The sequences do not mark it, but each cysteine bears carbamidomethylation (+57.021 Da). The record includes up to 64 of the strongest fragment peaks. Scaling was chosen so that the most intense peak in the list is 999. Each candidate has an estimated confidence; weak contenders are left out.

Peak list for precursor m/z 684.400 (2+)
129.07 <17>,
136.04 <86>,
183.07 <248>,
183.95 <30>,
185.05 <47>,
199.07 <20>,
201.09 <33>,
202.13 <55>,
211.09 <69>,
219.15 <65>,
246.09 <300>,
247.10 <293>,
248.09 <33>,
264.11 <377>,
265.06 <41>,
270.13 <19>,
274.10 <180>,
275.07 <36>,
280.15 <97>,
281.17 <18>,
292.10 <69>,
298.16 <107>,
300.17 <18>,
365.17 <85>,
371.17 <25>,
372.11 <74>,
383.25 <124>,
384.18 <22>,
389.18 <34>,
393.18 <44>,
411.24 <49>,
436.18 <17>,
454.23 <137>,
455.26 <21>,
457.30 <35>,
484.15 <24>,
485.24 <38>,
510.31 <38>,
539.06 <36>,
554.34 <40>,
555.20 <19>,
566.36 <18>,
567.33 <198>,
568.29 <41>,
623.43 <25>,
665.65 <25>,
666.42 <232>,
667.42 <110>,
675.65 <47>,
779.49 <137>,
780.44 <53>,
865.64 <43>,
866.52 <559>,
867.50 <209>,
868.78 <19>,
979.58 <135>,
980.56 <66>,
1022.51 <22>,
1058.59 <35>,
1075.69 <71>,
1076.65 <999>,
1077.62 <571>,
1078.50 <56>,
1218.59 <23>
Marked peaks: 136.04 = immonium Y; 185.05 = y1; 264.11 = a2; 274.10 = b2-H2O; 292.10 = b2; 365.17 = y3-H2O; 371.17 = b3-H2O; 372.11 = b3-NH3; 383.25 = y3; 384.18 = y3 13C; 389.18 = b3; 454.23 = y4; 455.26 = y4 13C; 484.15 = b4-H2O; 485.24 = b4-NH3; 539.06 = y10 2+; 567.33 = y5; 568.29 = y5 13C; 666.42 = y6; 667.42 = y6 13C; 779.49 = y7; 780.44 = y7 13C; 866.52 = y8; 867.50 = y8 13C; 979.58 = y9; 980.56 = y9 13C; 1058.59 = y10-H2O; 1076.65 = y10; 1077.62 = y10 13C
Best candidate: QYPISLVLAPTR(+10)
Confidence: secure, 99%
Calculated mass: 1366.7848 Da | Intensity explained: 69% | Backbone bonds with an ion: 9 of 11 | Order taken from the database: Q1-Y2, P10-T11

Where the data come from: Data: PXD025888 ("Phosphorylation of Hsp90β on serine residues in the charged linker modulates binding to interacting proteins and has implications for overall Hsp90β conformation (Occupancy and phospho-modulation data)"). organism=Homo sapiens. The peptides were measured on Orbitrap Fusion. Expect fragment mass errors of up to 0.5 m/z.